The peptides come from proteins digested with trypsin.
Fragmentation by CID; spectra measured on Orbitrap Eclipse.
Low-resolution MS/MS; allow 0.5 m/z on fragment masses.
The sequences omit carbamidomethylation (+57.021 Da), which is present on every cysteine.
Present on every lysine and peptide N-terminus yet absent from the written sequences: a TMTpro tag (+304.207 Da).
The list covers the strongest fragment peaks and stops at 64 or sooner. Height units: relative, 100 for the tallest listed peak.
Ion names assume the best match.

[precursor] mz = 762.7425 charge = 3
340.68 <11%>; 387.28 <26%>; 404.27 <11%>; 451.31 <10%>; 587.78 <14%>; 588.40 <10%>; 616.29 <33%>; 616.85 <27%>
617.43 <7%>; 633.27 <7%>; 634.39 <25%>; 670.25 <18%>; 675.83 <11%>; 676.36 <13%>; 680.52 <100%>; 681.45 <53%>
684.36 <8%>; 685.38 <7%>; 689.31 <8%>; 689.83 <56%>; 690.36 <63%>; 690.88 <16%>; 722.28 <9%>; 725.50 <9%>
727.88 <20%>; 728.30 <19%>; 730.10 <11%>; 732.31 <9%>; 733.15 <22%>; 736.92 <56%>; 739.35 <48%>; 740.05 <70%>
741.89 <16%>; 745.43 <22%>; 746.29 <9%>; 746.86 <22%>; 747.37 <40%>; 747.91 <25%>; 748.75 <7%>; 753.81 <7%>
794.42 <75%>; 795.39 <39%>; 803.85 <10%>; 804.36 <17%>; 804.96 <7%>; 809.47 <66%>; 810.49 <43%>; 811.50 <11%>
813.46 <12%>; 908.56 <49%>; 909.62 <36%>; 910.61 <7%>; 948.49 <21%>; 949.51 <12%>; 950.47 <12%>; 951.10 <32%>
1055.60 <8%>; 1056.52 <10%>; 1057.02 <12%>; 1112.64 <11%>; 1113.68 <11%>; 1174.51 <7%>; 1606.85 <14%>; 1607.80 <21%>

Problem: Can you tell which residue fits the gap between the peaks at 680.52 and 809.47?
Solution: gap=128.95; residue=glutamate (E); residue mass=129.04

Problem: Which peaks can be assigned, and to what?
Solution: 340.68 [y6 2+], 387.28 [y3], 404.27 [b1], 587.78 [b8 2+], 616.29 [b9 2+], 634.39 [b3], 670.25 [y12 2+], 680.52 [y6], 681.45 [y6 isotope], 689.83 [b10 2+], 739.35 [b11 2+], 747.37 [y14 2+], 794.42 [b4], 795.39 [b4 isotope], 804.36 [b12 2+], 809.47 [y7], 810.49 [y7 isotope], 908.56 [y8], 909.62 [y8 isotope], 948.49 [b6], 949.51 [b6 isotope], 1055.60 [y9], 1057.02 [b17 2+], 1112.64 [y10], 1174.51 [b8], 1606.85 [b12]

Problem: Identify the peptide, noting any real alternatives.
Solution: {"VTECPGPEGFVEPPVVIR": "near certain"}

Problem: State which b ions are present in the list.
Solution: b1, b3, b4, b6, b8, b9, b10, b11, b12 and b17.

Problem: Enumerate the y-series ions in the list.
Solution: y3, y6, y7, y8, y9, y10, y12 and y14.